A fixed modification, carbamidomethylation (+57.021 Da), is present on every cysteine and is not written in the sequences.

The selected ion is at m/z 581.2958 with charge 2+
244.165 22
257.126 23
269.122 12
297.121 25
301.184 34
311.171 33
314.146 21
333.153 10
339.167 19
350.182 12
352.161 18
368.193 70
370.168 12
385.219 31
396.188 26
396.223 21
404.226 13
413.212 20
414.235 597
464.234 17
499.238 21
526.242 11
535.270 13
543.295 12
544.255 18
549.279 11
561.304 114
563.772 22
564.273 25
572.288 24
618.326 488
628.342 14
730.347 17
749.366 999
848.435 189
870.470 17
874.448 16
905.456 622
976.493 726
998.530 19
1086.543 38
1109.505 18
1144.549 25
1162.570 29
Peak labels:
| m/z | ion |
|---|---|
| 413.212 | y3 +EHK |
| 749.366 | b6 |
| 396.188 | y3-NH3 |
| 499.238 | b8-H2O 2+ |
| 572.288 | parent-H2O 2+ |
Leading candidate: LNMNLYEHK (0.25)
Observed mass: 1160.577 Da

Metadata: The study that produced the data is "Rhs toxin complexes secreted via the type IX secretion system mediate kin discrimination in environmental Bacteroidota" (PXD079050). Organism: Chryseobacterium nematophagum. Digestion was done with trypsin. Spectra were acquired on timsTOF HT.